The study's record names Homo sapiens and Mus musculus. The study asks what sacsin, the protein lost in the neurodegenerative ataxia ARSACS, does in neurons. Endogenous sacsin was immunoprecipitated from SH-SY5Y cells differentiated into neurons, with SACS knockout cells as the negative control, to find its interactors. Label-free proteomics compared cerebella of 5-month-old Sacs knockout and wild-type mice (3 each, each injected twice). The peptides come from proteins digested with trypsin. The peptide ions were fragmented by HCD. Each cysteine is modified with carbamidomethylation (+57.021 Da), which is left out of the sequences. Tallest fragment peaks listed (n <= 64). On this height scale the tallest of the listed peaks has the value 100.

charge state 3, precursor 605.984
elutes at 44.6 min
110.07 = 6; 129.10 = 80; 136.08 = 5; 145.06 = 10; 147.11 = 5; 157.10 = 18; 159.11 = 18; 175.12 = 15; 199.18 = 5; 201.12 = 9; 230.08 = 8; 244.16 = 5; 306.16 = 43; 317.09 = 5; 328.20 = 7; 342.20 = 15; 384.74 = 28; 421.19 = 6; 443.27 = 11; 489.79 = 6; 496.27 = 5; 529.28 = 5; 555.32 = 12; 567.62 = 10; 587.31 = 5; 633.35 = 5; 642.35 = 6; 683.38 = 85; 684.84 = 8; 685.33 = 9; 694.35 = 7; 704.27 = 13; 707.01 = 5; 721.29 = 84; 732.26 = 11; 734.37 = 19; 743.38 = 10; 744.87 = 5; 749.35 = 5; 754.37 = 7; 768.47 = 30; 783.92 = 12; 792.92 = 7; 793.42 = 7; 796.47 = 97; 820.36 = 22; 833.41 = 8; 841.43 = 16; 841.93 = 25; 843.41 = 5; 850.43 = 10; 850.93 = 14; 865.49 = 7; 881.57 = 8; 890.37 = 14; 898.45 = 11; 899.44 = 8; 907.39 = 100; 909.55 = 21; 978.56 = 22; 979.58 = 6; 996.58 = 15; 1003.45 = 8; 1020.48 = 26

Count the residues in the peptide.
Residues: 16.

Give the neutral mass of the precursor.
The expression (m/z − 1.00728) × 3 evaluates to 1814.930 Da.

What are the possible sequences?
LIRGDQILSVNGEDMR
Match probability: 0.99

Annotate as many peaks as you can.
175.12 = y1 | 199.18 = a2 | 201.12 = LS internal | 306.16 = y2 | 342.20 = b6^2 | 421.19 = y3 | 489.79 = b9-H2O^2 | 555.32 = b5 | 683.38 = b6 | 704.27 = y6-NH3 | 721.29 = y6 | 768.47 = a7 | 796.47 = b7 | 820.36 = y7 | 843.41 = y15-NH3^2 | 890.37 = y8-NH3 | 907.39 = y8 | 909.55 = b8 | 996.58 = b9 | 1003.45 = y9-NH3 | 1020.48 = y9

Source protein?
InaD-like protein (Patj, Q63ZW7, Mus musculus), residues 1609 to 1624.

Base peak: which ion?
m/z 907.39 is identified as y8, representing the last 8 residues (SVNGEDMR), charge 1+.